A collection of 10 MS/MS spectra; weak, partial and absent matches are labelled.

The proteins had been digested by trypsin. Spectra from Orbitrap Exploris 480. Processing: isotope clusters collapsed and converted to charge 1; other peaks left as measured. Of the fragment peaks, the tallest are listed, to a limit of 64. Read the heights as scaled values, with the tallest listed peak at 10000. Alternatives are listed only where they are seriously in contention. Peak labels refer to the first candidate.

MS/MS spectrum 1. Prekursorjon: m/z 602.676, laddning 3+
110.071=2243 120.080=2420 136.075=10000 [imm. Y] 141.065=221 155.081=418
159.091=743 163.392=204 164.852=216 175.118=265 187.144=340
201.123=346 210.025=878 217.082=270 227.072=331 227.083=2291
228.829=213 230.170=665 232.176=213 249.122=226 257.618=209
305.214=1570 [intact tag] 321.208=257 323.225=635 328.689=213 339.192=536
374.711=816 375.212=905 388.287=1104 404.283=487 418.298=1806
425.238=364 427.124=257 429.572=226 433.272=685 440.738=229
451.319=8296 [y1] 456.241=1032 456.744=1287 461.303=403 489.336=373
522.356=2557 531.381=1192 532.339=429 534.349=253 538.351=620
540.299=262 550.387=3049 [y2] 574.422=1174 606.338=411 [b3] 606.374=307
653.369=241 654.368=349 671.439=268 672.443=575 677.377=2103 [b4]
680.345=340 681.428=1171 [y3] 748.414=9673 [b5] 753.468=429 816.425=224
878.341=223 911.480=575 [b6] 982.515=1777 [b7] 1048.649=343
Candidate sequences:
#1 [TMTpro]-SVDAAYAAAMVK[TMTpro] isolated at M+1, probability 98%
Modifications: a TMTpro tag on the N-terminus and a TMTpro tag on K12; Residues whose order the peaks leave open: S1-D3

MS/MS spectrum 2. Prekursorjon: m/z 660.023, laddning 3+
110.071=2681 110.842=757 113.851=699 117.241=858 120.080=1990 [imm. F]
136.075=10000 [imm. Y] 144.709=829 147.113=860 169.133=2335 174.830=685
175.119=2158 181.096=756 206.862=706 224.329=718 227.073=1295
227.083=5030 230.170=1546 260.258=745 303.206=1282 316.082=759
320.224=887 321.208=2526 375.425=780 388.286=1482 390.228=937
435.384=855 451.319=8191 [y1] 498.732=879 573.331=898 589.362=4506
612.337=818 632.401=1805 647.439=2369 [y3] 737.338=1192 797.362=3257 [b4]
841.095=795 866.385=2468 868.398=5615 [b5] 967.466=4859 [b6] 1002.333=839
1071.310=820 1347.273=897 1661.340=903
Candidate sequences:
#1 [TMTpro]-DFDDAVYAEPVK[TMTpro] isolated at M+1, probability 70%
#2 other, probability 30%

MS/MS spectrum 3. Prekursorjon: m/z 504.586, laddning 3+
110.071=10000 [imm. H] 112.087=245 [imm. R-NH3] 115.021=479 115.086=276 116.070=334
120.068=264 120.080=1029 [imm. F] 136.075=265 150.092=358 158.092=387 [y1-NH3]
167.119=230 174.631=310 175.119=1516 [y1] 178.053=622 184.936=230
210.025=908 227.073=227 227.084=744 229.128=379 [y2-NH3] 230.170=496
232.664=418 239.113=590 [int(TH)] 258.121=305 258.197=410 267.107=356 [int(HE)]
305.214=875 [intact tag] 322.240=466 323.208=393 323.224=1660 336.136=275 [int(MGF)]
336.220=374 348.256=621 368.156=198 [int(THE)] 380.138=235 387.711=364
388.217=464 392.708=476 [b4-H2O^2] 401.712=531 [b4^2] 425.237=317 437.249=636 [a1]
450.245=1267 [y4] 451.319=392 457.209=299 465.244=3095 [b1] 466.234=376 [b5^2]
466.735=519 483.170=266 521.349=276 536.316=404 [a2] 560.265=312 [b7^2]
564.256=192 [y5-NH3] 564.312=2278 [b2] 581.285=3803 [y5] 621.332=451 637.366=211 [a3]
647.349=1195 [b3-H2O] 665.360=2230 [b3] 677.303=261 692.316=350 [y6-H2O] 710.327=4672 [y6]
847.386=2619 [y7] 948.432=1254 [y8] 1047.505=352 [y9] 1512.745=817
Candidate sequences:
#1 [TMTpro]-C[Carbamidomethyl]VTHEMGFAR, probability 99%
Modifications: a TMTpro tag on the N-terminus and carbamidomethylation on C1; Cleavage: one end was not made by the enzyme; Residues whose order the peaks leave open: F8-A9

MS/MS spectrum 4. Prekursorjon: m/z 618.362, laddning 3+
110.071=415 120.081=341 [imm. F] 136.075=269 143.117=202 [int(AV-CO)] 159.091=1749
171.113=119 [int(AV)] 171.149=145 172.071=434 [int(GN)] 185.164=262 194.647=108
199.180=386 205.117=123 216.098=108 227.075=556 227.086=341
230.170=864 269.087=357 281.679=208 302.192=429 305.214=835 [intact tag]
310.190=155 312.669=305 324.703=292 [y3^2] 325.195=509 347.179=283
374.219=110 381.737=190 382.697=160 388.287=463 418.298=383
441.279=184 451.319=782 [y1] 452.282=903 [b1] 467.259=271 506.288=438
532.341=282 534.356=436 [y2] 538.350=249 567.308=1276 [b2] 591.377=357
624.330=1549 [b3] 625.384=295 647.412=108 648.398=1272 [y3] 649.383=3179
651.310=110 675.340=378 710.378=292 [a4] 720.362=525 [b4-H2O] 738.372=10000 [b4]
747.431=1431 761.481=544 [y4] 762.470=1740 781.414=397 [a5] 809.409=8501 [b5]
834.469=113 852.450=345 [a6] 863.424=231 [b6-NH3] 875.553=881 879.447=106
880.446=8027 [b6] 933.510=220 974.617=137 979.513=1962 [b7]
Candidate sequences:
#1 [TMTpro]-FDGNAAVLLNT[Dehydrated]K[TMTpro], probability 90%
Modifications: a TMTpro tag on the N-terminus, dehydration on T11 and a TMTpro tag on K12; Residues whose order the peaks leave open: none

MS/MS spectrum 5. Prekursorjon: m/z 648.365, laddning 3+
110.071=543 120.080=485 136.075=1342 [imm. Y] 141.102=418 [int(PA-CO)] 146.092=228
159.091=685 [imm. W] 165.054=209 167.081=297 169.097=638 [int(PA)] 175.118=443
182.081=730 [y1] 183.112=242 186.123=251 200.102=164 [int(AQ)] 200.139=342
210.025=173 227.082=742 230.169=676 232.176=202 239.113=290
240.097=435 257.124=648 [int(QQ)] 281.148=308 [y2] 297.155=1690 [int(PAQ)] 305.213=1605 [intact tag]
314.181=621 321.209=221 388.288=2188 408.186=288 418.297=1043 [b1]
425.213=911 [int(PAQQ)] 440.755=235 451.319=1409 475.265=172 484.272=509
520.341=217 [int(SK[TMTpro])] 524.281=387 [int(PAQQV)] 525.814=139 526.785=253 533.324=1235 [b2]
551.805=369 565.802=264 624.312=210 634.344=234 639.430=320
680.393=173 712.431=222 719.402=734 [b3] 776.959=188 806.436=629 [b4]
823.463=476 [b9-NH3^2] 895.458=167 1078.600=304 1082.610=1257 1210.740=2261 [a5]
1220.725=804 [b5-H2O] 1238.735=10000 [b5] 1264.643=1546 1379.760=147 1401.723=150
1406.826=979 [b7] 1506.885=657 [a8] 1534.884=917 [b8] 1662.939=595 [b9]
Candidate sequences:
#1 [TMTpro]-IDWSK[TMTpro]PAQQVY, probability 99%
Modifications: a TMTpro tag on the N-terminus and a TMTpro tag on K5; Cleavage: one end was not made by the enzyme; Residues whose order the peaks leave open: P6-A7

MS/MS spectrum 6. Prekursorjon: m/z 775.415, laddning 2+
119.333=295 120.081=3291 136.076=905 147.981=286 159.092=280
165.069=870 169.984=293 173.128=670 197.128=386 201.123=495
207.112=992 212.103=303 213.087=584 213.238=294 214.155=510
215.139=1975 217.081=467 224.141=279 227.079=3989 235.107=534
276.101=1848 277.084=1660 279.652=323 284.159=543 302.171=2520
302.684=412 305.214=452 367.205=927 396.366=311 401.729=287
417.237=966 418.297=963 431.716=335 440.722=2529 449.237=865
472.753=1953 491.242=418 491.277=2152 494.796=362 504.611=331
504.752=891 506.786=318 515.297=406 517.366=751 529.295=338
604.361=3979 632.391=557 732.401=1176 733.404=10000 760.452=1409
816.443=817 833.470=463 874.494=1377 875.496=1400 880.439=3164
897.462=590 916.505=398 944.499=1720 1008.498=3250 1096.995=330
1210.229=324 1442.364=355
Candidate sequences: no peptide assigned

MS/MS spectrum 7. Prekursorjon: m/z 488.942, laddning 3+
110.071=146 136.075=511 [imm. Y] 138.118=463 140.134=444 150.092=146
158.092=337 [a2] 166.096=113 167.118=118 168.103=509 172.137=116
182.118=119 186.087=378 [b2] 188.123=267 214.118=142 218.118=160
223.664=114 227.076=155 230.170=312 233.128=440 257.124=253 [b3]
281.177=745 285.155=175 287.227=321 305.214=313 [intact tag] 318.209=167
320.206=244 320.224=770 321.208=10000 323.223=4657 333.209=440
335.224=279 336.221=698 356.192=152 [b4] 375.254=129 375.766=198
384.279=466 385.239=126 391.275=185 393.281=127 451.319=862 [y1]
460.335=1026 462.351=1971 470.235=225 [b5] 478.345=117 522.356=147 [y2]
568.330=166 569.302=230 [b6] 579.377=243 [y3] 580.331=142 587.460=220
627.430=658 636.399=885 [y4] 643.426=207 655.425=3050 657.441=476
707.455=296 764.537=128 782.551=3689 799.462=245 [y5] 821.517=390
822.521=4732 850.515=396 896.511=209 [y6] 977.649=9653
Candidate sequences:
#1 NAAVNVPYGGAK[TMTpro], probability 90%
Modifications: a TMTpro tag on K12; Residues whose order the peaks leave open: N1-A2

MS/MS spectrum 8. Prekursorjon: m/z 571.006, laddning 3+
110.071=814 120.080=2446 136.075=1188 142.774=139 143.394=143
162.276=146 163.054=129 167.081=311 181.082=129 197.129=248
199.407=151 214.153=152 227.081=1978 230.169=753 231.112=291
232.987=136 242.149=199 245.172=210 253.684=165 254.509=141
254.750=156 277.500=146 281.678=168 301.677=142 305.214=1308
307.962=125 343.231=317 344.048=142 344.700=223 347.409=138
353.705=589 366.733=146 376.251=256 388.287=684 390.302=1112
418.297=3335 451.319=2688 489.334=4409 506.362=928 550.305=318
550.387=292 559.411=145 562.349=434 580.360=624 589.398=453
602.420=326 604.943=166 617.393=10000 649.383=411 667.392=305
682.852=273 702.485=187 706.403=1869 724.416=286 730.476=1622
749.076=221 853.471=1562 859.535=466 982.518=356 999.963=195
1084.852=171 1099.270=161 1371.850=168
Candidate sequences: not identified

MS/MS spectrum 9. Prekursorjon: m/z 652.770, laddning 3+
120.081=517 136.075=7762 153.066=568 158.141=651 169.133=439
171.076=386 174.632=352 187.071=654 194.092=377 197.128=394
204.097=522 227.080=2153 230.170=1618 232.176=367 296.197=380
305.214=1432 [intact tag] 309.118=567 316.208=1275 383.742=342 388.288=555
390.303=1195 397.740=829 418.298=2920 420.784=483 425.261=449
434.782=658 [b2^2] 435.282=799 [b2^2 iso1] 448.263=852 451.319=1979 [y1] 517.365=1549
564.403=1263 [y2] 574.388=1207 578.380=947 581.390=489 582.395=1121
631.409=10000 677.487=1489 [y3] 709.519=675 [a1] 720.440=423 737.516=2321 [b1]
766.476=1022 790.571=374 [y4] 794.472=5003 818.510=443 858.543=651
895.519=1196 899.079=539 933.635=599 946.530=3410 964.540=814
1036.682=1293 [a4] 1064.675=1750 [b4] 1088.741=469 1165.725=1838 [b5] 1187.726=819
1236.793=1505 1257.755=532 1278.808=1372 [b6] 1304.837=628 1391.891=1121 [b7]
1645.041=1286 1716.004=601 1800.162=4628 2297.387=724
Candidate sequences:
#1 [TMTpro]-K[TMTpro]MPVTILLK[TMTpro] isolated at M+1, probability 99%
Modifications: a TMTpro tag on the N-terminus, a TMTpro tag on K1 and a TMTpro tag on K9; Residues whose order the peaks leave open: P3-V4

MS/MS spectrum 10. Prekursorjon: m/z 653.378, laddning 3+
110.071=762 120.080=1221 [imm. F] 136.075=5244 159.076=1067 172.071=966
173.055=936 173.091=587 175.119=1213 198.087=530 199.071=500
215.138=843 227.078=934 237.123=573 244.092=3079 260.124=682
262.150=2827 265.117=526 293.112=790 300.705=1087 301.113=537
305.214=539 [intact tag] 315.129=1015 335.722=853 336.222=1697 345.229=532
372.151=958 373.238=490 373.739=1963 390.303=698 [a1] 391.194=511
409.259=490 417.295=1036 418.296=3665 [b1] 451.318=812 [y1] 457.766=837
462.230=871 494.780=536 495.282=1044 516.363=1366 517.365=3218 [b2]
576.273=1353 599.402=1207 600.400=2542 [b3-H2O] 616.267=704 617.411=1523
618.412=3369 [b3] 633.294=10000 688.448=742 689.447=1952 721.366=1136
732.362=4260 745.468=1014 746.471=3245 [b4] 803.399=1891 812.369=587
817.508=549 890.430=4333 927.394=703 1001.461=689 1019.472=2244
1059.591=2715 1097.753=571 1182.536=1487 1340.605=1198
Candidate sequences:
#1 [TMTpro]-IVTQEEFARQ[Deamidated]K[TMTpro], probability 80%
#2 [TMTpro]-IVTQEEFARQK[TMTpro] isolated at M+1, probability 10%
Deamidation and a 13C precursor both add about 1 Da.